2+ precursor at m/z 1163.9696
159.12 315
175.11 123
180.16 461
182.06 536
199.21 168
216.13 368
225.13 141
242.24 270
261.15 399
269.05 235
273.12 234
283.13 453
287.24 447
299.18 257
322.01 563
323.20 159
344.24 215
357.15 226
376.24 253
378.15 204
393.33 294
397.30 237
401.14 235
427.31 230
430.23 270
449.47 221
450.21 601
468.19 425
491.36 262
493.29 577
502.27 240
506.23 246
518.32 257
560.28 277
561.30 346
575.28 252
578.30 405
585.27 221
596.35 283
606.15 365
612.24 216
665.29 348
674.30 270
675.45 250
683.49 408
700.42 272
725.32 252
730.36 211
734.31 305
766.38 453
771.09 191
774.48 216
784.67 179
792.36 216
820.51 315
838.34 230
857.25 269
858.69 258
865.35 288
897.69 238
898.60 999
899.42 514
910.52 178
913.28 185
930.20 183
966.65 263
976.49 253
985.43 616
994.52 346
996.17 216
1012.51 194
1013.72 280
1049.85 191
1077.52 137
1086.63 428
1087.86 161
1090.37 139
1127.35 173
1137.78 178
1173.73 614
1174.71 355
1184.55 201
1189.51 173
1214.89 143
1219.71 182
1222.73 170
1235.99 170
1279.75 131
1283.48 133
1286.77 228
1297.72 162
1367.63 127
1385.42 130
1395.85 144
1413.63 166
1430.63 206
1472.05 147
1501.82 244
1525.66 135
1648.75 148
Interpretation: IM[+15.9949]DDDSYGVDGMDLTSQGAGTY
Posterior probability: 99%
Modified residues: oxidation on M2; Molecular formula: C95H143N23O41S2; Precursor error: -0.3 ppm; Share of listed intensity explained: 21%; Cleavages seen: 12 of 21; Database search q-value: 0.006; From protein: Serine/threonine-protein kinase tousled-like 1 (TLK1, Q9UKI8); Position in protein: 613-634; Measured neutral mass: 2325.925 Da; Peptide ends: one end was not made by the enzyme
Fragment annotation: 182.06 = y1; 261.15 = b2; 283.13 = y2; 376.24 = b3; 450.21 = y5-H2O; 468.19 = y5; 578.30 = y6-H2O or a5; 596.35 = y6; 606.15 = b5; 665.29 = y7-H2O or a6; 683.49 = y7; 838.34 = b7-H2O; 913.28 = b8; 1012.51 = y10 or b9; 1127.35 = b10; 1184.55 = b11; 1430.63 = b13; 1525.66 = b14-H2O

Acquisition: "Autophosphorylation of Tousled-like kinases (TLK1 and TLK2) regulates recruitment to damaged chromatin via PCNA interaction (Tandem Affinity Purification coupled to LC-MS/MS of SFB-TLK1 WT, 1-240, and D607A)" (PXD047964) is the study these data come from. This sample is of Homo sapiens origin. Digestion was done with trypsin. MS/MS acquired on Orbitrap Fusion Lumos. Expect fragment mass errors of up to 0.5 m/z.